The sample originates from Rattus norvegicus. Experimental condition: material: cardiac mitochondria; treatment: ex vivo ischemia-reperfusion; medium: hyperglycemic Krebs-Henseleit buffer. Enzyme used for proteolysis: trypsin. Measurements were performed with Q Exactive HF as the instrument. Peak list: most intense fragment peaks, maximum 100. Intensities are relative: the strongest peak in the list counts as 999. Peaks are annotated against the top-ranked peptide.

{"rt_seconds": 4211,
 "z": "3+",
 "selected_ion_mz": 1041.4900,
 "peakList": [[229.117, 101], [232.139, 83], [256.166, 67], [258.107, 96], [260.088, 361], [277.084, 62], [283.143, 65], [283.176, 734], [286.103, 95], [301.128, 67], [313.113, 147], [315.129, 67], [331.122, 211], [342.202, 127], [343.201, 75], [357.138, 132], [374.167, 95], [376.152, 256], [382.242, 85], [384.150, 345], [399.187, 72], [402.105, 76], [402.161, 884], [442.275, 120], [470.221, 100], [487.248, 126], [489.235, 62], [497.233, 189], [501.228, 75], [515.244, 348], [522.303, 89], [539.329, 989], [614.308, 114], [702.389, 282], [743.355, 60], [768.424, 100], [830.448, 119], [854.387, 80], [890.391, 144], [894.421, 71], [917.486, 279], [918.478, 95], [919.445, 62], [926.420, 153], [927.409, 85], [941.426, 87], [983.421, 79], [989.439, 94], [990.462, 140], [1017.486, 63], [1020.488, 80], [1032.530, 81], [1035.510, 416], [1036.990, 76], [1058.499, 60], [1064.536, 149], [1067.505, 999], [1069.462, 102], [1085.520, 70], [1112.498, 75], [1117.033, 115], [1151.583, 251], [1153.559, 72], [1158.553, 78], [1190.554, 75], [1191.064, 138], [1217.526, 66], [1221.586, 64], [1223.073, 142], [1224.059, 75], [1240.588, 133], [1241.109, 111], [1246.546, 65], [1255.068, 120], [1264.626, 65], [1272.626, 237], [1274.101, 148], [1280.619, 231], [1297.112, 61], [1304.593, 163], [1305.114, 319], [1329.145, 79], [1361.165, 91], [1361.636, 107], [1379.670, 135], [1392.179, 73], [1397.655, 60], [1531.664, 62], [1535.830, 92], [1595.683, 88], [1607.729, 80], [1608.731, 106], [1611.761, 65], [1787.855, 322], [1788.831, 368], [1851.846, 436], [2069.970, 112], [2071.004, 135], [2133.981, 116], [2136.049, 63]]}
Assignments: {"232.139": "y2 +GR", "442.275": "y4 +PL", "539.329": "y5 +P", "702.389": "y6 +Y", "830.448": "y7 +Q", "917.486": "y8 +S", "1064.536": "y9 +F", "1151.583": "y10 +S", "1280.619": "y11 +E", "1379.670": "y12 +V", "1607.729": "y13 +C(+125.05)", "1851.846": "y15 +PM(+15.99)", "926.420": "y15²⁺", "990.462": "y16²⁺ +K", "2133.981": "y18 +PG", "1067.505": "y18²⁺", "1117.033": "y19²⁺ +V", "1190.554": "y20²⁺ +M(+15.99)", "1255.068": "y21²⁺ +E", "1304.593": "y22²⁺ +V", "1361.165": "y23²⁺ +I", "260.088": "b3 +SGD", "331.122": "b4 +A", "402.161": "b5 +A", "515.244": "b6 +I", "614.308": "b7 +V", "743.355": "b8 +E", "890.391": "b9 +M(+15.99)", "989.439": "b10 +V", "522.303": "y5-NH3", "894.421": "y15-CH4SO²⁺", "1035.510": "y18-CH4SO²⁺", "1058.499": "y18-H2O²⁺", "1158.553": "y20-CH4SO²⁺", "1223.073": "y21-CH4SO²⁺", "1246.546": "y21-NH3²⁺", "1329.145": "y23-CH4SO²⁺", "313.113": "b4-H2O", "384.150": "b5-H2O", "497.233": "b6-H2O", "374.167": "a5", "487.248": "a6", "229.117": "int. VE", "256.166": "int. AAI", "258.107": "int. DAA", "277.084": "int. EM(+15.99)", "283.176": "int. PGK", "315.129": "int. GDAA", "342.202": "int. IVE", "376.152": "int. VEM(+15.99)", "382.242": "int. VPGK", "489.235": "int. IVEM(+15.99)", "1191.064": "y20²⁺+i", "1608.731": "y13+i"}
Candidate sequences:
  SGDAAIVEM(+15.99)VPGKPM(+15.99)C(+125.05)VESFSQYPPLGR (confident, 99%)
Chemical formula: C136H212N34O44S3
Share of listed intensity explained: 70%
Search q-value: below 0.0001
Measured neutral mass: 3121.448 Da
Order not shown by the fragments: S1-D3, P11-G12, P14-M15, P25-L26, G27-R28